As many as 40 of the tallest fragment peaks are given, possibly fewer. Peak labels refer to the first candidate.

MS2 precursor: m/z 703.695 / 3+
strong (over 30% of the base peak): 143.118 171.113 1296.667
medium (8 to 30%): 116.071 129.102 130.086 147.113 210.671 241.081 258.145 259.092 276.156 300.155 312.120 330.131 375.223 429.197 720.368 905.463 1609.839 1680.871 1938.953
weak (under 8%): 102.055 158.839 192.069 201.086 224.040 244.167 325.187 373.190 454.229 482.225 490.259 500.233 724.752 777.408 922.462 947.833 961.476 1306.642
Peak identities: [(147.113, "y1"), (276.156, "y2"), (375.223, "y3"), (490.259, "y4"), (1296.667, "y11"), (720.368, "y12(2+)"), (1609.839, "y14"), (1680.871, "y15"), (905.463, "y16(2+)"), (1938.953, "y17"), (171.113, "b2"), (300.155, "b3"), (429.197, "b4"), (500.233, "b5"), (129.102, "y1-18"), (130.086, "y1-17"), (258.145, "y2-18"), (961.476, "y17-17(2+)"), (482.225, "b5-18"), (143.118, "a2"), (201.086, "int. EA"), (241.081, "int. EE-18"), (259.092, "int. EE"), (312.120, "int. EEA-18"), (330.131, "int. EEA"), (102.055, "immonium E")]
Plausible peptides:
1. AVEEAGIE[Methyl]PVDRPEIDVEK: high, 85%
2. something unlisted: very low, 15%
Mods: methylation on E8; Formula: C91H149N23O34; Calculated monoisotopic mass: 2108.0637 Da; Cleavages seen: 10 of 18; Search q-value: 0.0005; Species: Bacillus subtilis; Stretches of unproven order: A1-V2, G6-I7, P9-I15

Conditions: The sample material stems from Bacillus subtilis subsp. subtilis str. 168. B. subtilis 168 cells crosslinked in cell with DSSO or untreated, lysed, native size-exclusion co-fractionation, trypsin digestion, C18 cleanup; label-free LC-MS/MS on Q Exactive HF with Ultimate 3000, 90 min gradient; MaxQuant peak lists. Sample conditions: strain: 168. Peptides were generated by digestion with trypsin.